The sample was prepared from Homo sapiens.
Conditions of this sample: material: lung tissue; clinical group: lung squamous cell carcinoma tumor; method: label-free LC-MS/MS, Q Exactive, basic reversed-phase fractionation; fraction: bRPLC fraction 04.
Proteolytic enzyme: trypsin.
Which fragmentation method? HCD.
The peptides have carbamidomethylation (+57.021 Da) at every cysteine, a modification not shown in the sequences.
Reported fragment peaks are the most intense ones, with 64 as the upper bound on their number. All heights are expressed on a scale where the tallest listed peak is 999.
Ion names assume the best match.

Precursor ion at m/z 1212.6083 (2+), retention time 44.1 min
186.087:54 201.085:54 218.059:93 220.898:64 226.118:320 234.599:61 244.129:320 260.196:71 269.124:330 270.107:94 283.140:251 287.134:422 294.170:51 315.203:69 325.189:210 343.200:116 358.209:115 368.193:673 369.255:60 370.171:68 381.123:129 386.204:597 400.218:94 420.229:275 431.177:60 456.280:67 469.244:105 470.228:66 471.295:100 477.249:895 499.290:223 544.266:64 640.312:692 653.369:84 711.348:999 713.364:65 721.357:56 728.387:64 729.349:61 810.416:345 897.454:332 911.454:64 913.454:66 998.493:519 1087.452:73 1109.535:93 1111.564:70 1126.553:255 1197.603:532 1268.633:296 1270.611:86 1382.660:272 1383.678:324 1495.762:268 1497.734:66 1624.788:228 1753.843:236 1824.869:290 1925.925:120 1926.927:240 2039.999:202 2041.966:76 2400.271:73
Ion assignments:
  260.196 y2
  420.229 y3
  477.249 y4
  640.312 y5
  711.348 y6
  810.416 y7
  897.454 y8
  998.493 y9
  1126.553 y10
  1197.603 y11
  1268.633 y12
  1382.660 y13
  1495.762 y14
  1624.788 y15
  1753.843 y16
  1824.869 y17
  1925.925 y18
  287.134 b2
  386.204 b3
  499.290 b4
  1109.535 y10-NH3
  269.124 b2-H2O
  270.107 b2-NH3
  368.193 b3-H2O
  653.369 b6-H2O
  911.454 b8-H2O
  358.209 a3
  471.295 a4
  186.087 int. NA
  201.085 int. AE
  218.059 int. GC
  381.123 int. YGC
  431.177 int. TAEE
  1926.927 y18+i
Rank 1: (carb)-DKVLTAEELNAAQTSVAYGCIK
Match probability: 98%
Elemental formula: C103H170N28O37S; Monoisotopic mass: 2423.2002 Da; Backbone bonds with an ion: 19 of 21; From protein: Arginine--tRNA ligase, cytoplasmic (RARS1, P54136); Taxon: Homo sapiens